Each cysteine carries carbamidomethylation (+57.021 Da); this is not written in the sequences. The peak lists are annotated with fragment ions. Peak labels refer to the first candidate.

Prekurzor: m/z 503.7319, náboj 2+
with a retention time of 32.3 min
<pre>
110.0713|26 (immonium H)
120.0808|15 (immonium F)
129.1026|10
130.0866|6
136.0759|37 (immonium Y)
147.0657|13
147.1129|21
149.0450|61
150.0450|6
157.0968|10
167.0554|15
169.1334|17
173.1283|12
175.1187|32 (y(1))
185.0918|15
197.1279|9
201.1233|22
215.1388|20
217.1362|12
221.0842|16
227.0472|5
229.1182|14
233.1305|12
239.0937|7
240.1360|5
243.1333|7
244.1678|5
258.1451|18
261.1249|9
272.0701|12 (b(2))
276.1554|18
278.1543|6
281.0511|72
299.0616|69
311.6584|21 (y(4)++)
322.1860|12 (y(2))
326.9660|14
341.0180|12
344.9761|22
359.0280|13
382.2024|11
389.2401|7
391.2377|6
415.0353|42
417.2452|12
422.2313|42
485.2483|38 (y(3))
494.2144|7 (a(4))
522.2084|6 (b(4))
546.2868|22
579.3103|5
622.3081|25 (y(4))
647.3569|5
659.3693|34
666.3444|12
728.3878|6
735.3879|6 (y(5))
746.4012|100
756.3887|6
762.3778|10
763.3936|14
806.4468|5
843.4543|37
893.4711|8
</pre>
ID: CQ(-17.03)LHYFR, 0.90
Modifications: ammonia loss on Q2
Formula: C46H63N13O11S
Theoretical neutral mass: 1005.4491 Da
Precursor mass error: +0.2 ppm
Share of listed intensity explained: 20%
Backbone bonds with an ion: 5 of 6
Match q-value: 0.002
Source protein: Laminin subunit beta 3 (LAMB3, F1MMK1)

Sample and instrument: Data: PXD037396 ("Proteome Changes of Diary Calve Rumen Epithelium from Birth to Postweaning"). Sample species: Bos taurus. Conditions of this sample: strain: Holstein; material: rumen epithelium. Protease: trypsin. Fragment spectra were generated by HCD and measured on Q Exactive HF.